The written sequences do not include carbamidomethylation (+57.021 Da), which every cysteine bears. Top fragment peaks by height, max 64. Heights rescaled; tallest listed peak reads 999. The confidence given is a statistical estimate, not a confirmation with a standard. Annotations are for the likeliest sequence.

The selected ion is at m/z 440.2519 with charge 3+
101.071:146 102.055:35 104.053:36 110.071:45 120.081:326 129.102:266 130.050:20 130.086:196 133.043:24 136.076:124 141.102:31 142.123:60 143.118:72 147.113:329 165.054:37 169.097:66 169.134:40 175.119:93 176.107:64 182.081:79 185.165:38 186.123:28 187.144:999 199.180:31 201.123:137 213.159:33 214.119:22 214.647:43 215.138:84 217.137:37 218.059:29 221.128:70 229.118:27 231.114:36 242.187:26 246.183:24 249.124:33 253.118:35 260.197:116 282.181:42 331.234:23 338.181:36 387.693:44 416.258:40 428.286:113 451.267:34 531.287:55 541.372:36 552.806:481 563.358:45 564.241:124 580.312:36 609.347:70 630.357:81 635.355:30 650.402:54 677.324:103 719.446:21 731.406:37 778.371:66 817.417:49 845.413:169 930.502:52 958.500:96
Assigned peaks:
| m/z | ion |
|---|---|
| 147.11 | y1 +K |
| 260.20 | y2 +L |
| 331.23 | y3 +A |
| 428.29 | y4 +P |
| 214.65 | y4^2+ |
| 541.37 | y5 +L |
| 552.81 | y9^2+ |
| 609.35 | y10^2+ +I |
| 215.14 | b2 +TI |
| 778.37 | b6 |
| 129.10 | y1-H2O |
| 130.09 | y1-NH3 |
| 242.19 | y2-H2O |
| 187.14 | a2 |
| 141.10 | int PA-CO |
| 169.10 | int PA |
| 201.12 | int DL-CO |
| 229.12 | int DL |
| 282.18 | int LPA |
| 564.24 | int YRED |
| 102.06 | imm. E |
| 136.08 | imm. Y |
Rank 1: TIYREDLPALK, probability 99%
Modifications: none | Elemental formula: C60H99N15O18 | Theoretical neutral mass: 1317.7293 Da | Precursor mass error: +3.5 ppm | Bonds covered: 7 of 10 | Protein match: Echinoderm microtubule-associated protein-like 6 (NEMVEDRAFT_v1g83511, A7RIZ6) | Protein's organism: Nematostella vectensis | Neutral mass: 1317.734 Da | Order taken from the database: Y3-D6

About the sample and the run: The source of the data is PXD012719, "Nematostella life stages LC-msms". Biological source: Nematostella vectensis. Digestion: trypsin. The instrument in this experiment was Q Exactive; ions were fragmented by HCD.